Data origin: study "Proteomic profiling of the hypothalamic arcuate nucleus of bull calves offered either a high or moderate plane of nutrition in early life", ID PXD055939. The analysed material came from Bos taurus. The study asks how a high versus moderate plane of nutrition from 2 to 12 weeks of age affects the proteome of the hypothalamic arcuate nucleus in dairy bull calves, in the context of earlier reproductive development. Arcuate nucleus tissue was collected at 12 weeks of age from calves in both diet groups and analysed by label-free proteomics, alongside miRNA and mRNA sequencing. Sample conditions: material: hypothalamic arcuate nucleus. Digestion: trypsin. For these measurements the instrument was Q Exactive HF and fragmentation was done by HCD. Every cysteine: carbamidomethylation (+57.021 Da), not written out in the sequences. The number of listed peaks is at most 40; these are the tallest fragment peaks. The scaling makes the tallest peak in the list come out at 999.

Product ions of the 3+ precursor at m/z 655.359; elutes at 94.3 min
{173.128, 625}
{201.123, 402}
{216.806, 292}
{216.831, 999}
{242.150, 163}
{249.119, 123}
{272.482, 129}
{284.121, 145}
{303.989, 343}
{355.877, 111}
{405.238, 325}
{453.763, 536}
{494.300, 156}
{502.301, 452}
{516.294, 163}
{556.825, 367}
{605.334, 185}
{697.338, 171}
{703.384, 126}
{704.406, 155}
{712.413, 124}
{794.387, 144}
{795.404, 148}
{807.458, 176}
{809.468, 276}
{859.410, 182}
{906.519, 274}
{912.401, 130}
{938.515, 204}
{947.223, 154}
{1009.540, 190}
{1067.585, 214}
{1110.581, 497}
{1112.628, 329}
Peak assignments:
* 405.238 = y7²⁺
* 453.763 = y8²⁺
* 502.301 = int(PPPPI)
* 516.294 = y4
* 704.406 = y13²⁺
* 712.413 = y6
* 809.468 = y7
* 906.519 = y8
Putative peptide: DASSPVPPPPIPPPVPPFR
Est. probability: 90%
Formula: C94H142N22O24
Theoretical neutral mass: 1963.0567 Da
Share of listed intensity explained: 26%
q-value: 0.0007
Source protein: Sorbin and SH3 domain containing 2 (SORBS2, A0AAA9TK61)
Location: 67-85
Taxon: Bos taurus
Order not shown by the fragments: D1-V6, P7-I11, P14-V15, P16-R19
Probable second peptide in the scan: TVTAMDVVYALK, 2+, precursor 655.85. Ions: b2 201.123, y4 494.300, y7 807.458, y9 1009.540, y10 1110.581